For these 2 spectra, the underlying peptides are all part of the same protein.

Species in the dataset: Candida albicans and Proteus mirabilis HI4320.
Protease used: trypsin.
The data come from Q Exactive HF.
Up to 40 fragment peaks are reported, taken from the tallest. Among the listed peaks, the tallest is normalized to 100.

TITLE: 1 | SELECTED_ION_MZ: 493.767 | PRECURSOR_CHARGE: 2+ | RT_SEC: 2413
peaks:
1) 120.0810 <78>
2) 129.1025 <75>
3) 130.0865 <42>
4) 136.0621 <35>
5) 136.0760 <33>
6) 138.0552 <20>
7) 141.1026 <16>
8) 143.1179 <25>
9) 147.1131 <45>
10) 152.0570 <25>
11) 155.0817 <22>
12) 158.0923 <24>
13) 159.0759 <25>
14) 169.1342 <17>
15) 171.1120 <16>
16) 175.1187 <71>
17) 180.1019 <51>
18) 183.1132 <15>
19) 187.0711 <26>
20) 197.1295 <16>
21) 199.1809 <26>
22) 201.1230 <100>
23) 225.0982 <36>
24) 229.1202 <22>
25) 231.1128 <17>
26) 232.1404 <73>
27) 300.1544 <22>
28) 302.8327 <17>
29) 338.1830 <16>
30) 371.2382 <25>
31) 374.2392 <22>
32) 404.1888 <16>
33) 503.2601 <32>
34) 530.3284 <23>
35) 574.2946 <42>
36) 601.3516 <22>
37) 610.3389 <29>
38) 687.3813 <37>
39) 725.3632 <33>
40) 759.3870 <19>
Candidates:
- GEILAVGN(deam)GR | 0.99
Peak annotations:
| m/z | ion |
|---|---|
| 232.1404 | y2 |
| 175.1187 | y1 |
| 574.2946 | y6 |
| 687.3813 | y7 |
| 503.2601 | y5 |
| 187.0711 | b2 |
| 159.0759 | a2 |
| 158.0923 | y1-NH3 |
| 300.1544 | b3 |
| 404.1888 | y4 |

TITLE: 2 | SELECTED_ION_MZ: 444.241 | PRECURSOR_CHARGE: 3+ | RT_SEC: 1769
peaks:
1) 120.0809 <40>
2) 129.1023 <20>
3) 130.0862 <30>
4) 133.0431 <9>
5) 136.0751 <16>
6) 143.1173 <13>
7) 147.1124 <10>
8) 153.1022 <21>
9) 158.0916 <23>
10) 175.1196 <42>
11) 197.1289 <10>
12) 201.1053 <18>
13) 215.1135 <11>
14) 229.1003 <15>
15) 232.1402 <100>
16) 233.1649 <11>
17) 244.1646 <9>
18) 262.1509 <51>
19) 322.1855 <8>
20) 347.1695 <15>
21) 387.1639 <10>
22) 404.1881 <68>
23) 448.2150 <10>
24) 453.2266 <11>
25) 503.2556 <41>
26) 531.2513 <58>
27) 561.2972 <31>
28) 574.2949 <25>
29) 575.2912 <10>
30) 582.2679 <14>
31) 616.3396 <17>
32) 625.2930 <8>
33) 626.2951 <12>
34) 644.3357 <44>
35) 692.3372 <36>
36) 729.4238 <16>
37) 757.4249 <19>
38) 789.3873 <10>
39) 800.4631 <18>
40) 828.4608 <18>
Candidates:
- STRGEILAVGN(deam)GR | 0.99
Peak annotations:
| m/z | ion |
|---|---|
| 232.1402 | y2 |
| 404.1881 | y4 |
| 531.2513 | b5 |
| 644.3357 | b6 |
| 175.1196 | y1 |
| 503.2556 | y5 |
| 574.2949 | y6 |
| 158.0916 | y1-NH3 |
| 757.4249 | b7 |
| 828.4608 | b8 |
| 800.4631 | y8 |
| 616.3396 | a6 |
| 729.4238 | a7 |
| 347.1695 | y3 |
| 215.1135 | y2-NH3 |
| 387.1639 | y4-NH3 |

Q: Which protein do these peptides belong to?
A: Co-chaperonin GroES (groES, B4EXE3, Proteus mirabilis).

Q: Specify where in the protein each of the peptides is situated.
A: STRGEILAVGNGR (35-47), GEILAVGNGR (38-47).

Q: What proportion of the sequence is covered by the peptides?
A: Covered residues: 13/97 (13%).